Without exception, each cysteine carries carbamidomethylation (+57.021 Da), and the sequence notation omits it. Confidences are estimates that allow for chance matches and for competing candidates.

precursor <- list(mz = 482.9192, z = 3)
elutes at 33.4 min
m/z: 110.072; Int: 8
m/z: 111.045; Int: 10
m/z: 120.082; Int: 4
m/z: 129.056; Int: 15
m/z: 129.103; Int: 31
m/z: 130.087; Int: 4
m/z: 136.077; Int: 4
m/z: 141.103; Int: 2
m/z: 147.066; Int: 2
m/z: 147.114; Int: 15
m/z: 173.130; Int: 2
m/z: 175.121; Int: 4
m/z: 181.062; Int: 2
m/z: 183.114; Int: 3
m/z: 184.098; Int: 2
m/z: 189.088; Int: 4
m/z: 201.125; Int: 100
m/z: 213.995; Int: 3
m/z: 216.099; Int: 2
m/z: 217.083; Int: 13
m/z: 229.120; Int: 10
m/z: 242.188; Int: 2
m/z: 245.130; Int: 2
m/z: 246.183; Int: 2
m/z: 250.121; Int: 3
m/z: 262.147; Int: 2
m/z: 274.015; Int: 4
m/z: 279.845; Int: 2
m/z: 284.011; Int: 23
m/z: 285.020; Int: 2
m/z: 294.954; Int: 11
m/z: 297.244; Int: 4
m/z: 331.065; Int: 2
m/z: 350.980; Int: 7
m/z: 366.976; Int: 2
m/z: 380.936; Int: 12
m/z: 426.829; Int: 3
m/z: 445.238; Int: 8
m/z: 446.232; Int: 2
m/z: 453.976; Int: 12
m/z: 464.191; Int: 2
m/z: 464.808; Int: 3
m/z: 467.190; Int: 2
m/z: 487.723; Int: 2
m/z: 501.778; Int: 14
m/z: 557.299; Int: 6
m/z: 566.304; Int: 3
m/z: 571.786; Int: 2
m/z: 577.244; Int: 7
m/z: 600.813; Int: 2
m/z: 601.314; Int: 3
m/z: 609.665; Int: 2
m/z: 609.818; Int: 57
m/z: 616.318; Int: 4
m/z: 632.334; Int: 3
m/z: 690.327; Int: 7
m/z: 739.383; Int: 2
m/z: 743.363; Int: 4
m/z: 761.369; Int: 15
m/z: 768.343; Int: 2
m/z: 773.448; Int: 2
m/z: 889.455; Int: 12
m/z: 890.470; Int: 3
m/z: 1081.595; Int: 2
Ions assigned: y1 +K at 147.114, y2 +V at 246.183, y5 +EEQ at 632.334, y6 +E at 761.369, y7 +K at 889.455, y7^2+ at 445.238, y8^2+ +I at 501.778, y9^2+ +E at 566.304, y10^2+ +S at 609.818, b2 +DL at 229.120, y1-H2O at 129.103, y1-NH3 at 130.087, y6-H2O at 743.363, y9-H2O^2+ at 557.299, y10-H2O^2+ at 600.813, y10-NH3^2+ at 601.314, a2 at 201.125, internal SE-CO at 189.088, internal SE at 217.083, internal IK at 242.188
Proposed peptide: DLSEIKEEEQVK (confidence 99%)
Chemical formula: C61H103N15O25 | Monoisotopic mass: 1445.7250 Da | Bond coverage: 8 of 11 | From protein: Leucine-rich repeat flightless-interacting protein 1 (LRRFIP1, Q32MZ4) | Protein positions: 601-612 | Order not shown by the fragments: D1-L2, E8-Q10

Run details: Species sampled: Homo sapiens. The spectra were recorded with HCD fragmentation.